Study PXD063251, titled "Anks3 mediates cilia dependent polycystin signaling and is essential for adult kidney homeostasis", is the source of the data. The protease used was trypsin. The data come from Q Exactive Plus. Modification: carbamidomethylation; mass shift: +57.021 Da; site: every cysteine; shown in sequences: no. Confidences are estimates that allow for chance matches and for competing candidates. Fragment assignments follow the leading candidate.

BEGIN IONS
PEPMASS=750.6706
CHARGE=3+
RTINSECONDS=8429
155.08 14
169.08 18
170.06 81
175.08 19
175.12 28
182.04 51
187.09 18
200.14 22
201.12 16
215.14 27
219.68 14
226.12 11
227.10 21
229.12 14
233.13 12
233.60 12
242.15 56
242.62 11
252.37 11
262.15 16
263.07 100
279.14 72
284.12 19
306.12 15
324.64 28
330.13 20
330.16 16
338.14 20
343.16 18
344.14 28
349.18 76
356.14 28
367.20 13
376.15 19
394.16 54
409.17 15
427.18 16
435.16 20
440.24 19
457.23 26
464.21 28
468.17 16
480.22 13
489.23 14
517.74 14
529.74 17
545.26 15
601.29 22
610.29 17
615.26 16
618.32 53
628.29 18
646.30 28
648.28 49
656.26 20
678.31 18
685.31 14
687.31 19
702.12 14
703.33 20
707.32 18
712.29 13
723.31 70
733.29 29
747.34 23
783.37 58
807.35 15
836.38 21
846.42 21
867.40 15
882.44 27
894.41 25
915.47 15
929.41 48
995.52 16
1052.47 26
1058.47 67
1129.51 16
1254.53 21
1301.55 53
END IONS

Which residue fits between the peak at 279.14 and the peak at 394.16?
The interval measures 115.02 and matches aspartate (D), residue mass 115.03.

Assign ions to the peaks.
y2 279.14 | y3 394.16 | b2 200.14 | b5 545.26 | b6 646.30 | b7 703.33 | b10 1058.47 | b10++ 529.74 | b11 1129.51 | b13 1301.55 | y2-CH4SO 215.14 | y3-CH4SO 330.16 | y3-H2O 376.15 | y4-H2O 489.23 | b4-NH3 427.18 | b6-H2O 628.29 | b7-H2O 685.31 | b7-H2O++ 343.16 | int GPE 284.12 | int EEA 330.13 | int PEE-H2O 338.14 | int DDL 344.14 | int PEE 356.14 | int DDLL 457.23

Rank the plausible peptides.
AKEDTTGPEEAGDVDDLLDM[+15.9949]I
Certainty: 99%
Other candidates: none